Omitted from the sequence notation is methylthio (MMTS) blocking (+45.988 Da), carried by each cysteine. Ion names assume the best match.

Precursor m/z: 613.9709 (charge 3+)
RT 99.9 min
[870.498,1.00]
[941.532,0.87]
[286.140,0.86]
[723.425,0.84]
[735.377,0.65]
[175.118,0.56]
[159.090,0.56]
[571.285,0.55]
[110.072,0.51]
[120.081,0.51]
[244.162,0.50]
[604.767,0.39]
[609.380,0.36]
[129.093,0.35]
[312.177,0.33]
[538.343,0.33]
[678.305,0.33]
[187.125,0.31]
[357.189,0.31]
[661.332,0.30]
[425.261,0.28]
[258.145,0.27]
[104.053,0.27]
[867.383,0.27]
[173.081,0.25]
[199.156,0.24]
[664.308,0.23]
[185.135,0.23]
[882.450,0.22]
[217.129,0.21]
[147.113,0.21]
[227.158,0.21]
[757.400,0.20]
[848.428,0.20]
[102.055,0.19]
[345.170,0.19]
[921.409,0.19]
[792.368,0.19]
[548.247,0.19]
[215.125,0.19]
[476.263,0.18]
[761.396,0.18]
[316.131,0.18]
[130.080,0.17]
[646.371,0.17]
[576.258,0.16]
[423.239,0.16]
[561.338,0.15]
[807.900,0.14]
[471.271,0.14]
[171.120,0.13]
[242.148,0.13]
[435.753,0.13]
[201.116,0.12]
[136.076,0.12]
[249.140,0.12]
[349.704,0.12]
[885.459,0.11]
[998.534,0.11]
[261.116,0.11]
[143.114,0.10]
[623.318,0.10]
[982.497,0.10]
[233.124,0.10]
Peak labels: imm(E) = 102.055, imm(H) = 110.072, imm(F) = 120.081, y1 = 147.113, y2 = 244.162, y6^2 = 349.704, y7^2 = 423.239, y5 = 561.338, y15^3 = 571.285, y14^2 = 807.900
Ranking:
1) GAPPNSNIEDFHGFLPK (prob. 0.90)
Mass error: -2.3 ppm
Matched intensity: 17%
Measured neutral mass: 1838.891 Da
Further peaks fit a co-eluting peptide: DGLAFNALIHR, 2+, precursor 613.84. Ions: y1 = 175.118, b3 = 286.140, y2 = 312.177, y3 = 425.261, y4 = 538.343, y5 = 609.380, y6 = 723.425, y7 = 870.498, y8 = 941.532

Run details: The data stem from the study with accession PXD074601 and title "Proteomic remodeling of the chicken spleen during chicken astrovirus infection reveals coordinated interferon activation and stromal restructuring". Species sampled: Gallus gallus. Recorded for this sample: strain: specific-pathogen-free White Leghorn; material: spleen; time: 4 days post-infection. enzyme=trypsin. The instrument used was Q Exactive.